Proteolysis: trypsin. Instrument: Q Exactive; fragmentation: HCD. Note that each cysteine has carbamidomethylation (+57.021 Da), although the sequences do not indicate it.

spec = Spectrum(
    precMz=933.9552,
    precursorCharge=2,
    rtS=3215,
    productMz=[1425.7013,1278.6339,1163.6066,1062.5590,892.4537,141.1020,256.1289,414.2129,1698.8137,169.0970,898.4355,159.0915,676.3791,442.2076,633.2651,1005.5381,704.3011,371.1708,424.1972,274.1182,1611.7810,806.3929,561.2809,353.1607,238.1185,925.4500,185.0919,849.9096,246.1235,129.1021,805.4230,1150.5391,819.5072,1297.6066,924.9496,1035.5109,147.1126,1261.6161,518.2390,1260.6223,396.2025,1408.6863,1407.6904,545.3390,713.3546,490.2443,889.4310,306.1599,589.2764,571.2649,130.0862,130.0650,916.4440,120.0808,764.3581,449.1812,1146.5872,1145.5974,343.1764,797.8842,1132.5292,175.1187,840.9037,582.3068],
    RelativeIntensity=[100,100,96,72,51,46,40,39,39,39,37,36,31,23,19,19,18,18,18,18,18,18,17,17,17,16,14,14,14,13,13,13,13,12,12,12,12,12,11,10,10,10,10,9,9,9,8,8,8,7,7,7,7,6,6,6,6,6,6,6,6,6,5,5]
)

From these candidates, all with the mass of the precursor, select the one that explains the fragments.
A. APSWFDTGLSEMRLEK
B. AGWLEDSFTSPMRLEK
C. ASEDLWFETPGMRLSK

Candidate A: APSWFDTGLSEMRLEK. For the b and y ions, the match counts are 22 for A, 4 for B and 2 for C.

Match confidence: very high, 99%
What each peak is: 120.0808 -> imm. F, 129.1021 -> y1-H2O, 130.0862 -> y1-NH3, 141.1020 -> a2, 147.1126 -> y1, 159.0915 -> imm. W, 169.0970 -> b2, 185.0919 -> internal PS, 238.1185 -> b3-H2O, 246.1235 -> internal SW-CO, 256.1289 -> b3, 274.1182 -> internal SW, 353.1607 -> internal PSW-H2O, 371.1708 -> internal PSW, 414.2129 -> a4, 424.1972 -> b4-H2O, 442.2076 -> b4, 449.1812 -> internal WFD, 518.2390 -> internal PSWF, 545.3390 -> y4, 561.2809 -> a5, 571.2649 -> b5-H2O, 582.3068 -> y10^2, 589.2764 -> b5, 633.2651 -> internal PSWFD, 676.3791 -> y5, 704.3011 -> b6, 713.3546 -> y12^2, 797.8842 -> y13-NH3^2, 805.4230 -> y6, 806.3929 -> y13^2, 840.9037 -> y14-H2O^2, 849.9096 -> y14^2, 889.4310 -> y15-H2O^2, 892.4537 -> y7, 898.4355 -> y15^2, 924.9496 -> prec-H2O^2, 925.4500 -> prec-NH3^2, 1005.5381 -> y8, 1062.5590 -> y9, 1145.5974 -> y10-H2O, 1146.5872 -> y10-NH3, 1163.6066 -> y10, 1260.6223 -> y11-H2O, 1261.6161 -> y11-NH3, 1278.6339 -> y11, 1407.6904 -> y12-H2O, 1408.6863 -> y12-NH3, 1425.7013 -> y12, 1611.7810 -> y13, 1698.8137 -> y14